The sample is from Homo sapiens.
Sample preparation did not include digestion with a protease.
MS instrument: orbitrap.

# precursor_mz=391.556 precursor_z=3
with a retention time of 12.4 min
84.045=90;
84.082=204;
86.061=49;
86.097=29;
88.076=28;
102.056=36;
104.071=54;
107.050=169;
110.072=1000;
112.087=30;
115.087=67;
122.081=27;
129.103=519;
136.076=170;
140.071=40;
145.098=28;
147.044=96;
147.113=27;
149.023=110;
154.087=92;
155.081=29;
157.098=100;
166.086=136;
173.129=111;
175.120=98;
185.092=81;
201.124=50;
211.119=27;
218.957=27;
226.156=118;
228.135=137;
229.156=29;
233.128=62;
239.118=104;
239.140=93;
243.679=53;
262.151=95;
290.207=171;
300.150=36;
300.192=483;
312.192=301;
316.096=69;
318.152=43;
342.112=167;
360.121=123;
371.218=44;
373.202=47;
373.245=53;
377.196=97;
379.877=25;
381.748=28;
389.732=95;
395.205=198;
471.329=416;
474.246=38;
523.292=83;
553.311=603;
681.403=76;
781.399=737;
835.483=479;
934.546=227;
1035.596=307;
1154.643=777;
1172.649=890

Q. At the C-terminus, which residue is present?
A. Arginine, i.e. R.

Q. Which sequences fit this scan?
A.
1. HTVGPKYKSR 99%

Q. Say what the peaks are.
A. 110.072 [Imm-H] | 1172.649 [p] | 553.311 [y(4)] | 835.483 [y(7)] | 1035.596 [y(9)] | 934.546 [y(8)] | 84.082 [Imm-K-NH3] | 395.205 [b(4)] | 136.076 [Imm-Y] | 239.118 [b(2)] | 175.120 [y(1)] | 377.196 [b(4)-H2O] | 262.151 [y(2)] | 389.732 [y(6)^2+] | 681.403 [y(5)] | 474.246 [b(5)-H2O] | 112.087 [Imm-R-NH3] | 211.119 [a(2)]

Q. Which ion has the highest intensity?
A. At m/z 110.072: Imm-H, corresponding to the immonium ion of histidine.